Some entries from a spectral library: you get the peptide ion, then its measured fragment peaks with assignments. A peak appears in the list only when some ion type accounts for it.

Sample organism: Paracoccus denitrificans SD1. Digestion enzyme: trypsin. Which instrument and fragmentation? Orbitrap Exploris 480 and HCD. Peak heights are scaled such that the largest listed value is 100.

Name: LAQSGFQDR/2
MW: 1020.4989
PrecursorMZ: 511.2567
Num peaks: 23
84.045 15 Q-NH3 immonium
86.097 100 L/I immonium
88.040 2 D immonium
101.071 48 Q immonium
112.087 3 R-NH3 immonium
120.081 33 F immonium
157.134 39 a2
158.092 3 y1-NH3
175.119 30 y1
185.129 26 b2
200.103 5 int(AQ)
216.096 3 int(QS)
283.139 3 y4++
290.146 11 y2
313.189 5 b3
401.182 5 y3-NH3
410.191 36 y7-H2O++
418.205 13 y3
622.296 28 y5
709.326 53 y6
820.360 11 y7-NH3
837.383 21 y7
908.425 17 y8
Estimated confidence: 99%

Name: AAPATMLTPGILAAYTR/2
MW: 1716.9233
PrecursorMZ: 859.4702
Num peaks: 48
136.076 6 Y immonium
141.102 5 int(AP-CO)
143.117 1 int(GI-CO)
169.097 13 int(AP)
171.113 3 int(GI)
175.119 6 y1
233.095 1 int(TM)
240.134 9 b3
252.134 14 int(PAT-H2O)
268.165 2 int(PGI)
270.144 19 int(PAT)
283.176 1 a4
286.122 1 int(ATM-H2O)
304.134 1 int(ATM)
311.171 2 b4
341.182 2 int(APAT)
346.180 2 int(TML)
384.223 1 a5
394.209 4 b5-H2O
401.185 11 int(PATM)
412.218 4 b5
439.230 2 y3
447.226 1 int(TMLT)
510.268 3 y4
514.272 10 int(PATML)
525.248 7 b6-H2O
543.261 5 b6
581.310 3 y5
615.312 7 int(PATMLT)
628.347 1 a7
638.332 2 b7-H2O
656.341 4 b7
694.384 5 y6
739.380 5 b8-H2O
757.396 4 b8
779.428 12 y15-H2O++
788.430 6 y15++
807.474 1 y7
850.951 1 precursor-NH3++
864.488 5 y8
944.521 1 y9-NH3
961.545 100 y9
1062.594 49 y10
1175.678 32 y11
1306.720 19 y12
1407.767 15 y13
1478.814 5 y14
1575.855 1 y15
Estimated confidence: 99%

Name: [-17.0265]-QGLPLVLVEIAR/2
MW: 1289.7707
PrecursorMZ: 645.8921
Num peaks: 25
102.055 2 E immonium
175.119 12 y1
183.149 37 int(LP-CO)
185.127 2 int(IA)
185.165 2 int(LV-CO)
211.144 27 int(LP)
213.159 2 int(LV)
246.155 7 y2
310.212 14 int(PLV)
351.204 12 a4
359.239 10 y3
379.197 57 b4
423.296 4 int(LPLV)
464.287 25 a5
488.283 25 y4
492.282 31 b5
505.325 13 y9++
563.356 2 a6
587.351 44 y5
591.349 11 b6
700.435 100 y6
704.432 3 b7
799.502 73 y7
912.586 16 y8
1009.638 10 y9
Estimated confidence: 99%